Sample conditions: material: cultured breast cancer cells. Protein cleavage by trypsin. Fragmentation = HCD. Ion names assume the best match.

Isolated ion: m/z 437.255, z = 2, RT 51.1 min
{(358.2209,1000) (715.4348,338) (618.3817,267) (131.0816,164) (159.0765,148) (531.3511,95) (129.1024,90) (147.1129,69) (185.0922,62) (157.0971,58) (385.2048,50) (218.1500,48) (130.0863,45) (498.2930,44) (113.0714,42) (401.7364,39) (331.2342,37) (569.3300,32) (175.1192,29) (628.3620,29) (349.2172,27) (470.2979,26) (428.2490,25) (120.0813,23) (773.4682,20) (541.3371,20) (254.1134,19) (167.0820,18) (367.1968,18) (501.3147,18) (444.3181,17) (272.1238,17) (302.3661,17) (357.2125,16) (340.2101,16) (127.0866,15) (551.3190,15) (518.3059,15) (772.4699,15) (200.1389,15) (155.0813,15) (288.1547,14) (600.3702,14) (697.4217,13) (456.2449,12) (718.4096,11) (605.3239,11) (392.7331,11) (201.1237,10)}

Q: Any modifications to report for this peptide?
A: None to report.

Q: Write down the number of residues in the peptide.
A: The peptide is 9 residues long.

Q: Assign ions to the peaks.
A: 147.1129 is y1 +K; 218.1500 is y2 +A; 331.2342 is y3 +L; 444.3181 is y4 +L; 531.3511 is y5 +S; 618.3817 is y6 +S; 715.4348 is y7 +P; 358.2209 is y7²⁺; 401.7364 is y8²⁺ +S; 159.0765 is b2 +AS; 129.1024 is y1-H2O; 130.0863 is y1-NH3; 200.1389 is y2-H2O; 201.1237 is y2-NH3; 600.3702 is y6-H2O; 697.4217 is y7-H2O; 349.2172 is y7-H2O²⁺; 392.7331 is y8-H2O²⁺; 131.0816 is a2; 428.2490 is precursor-H2O²⁺; 157.0971 is internal SP-CO; 167.0820 is internal SP-H2O; 185.0922 is internal SP; 254.1134 is internal SPS-H2O; 272.1238 is internal SPS; 288.1547 is internal SSL; 498.2930 is internal PSSLL; 569.3300 is internal PSSLLA

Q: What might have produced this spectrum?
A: ASPSSLLAK
Confidence in the match: 0.99

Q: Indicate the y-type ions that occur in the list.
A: y1, y2, y3, y4, y5, y6, y7 and y8.

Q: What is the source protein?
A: Transmembrane protein 94 (TMEM94, Q12767), residues 352 to 360.

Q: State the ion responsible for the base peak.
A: The peak at m/z 358.2209 comes from y7²⁺, that is, the last 7 residues (PSSLLAK), charge 2+.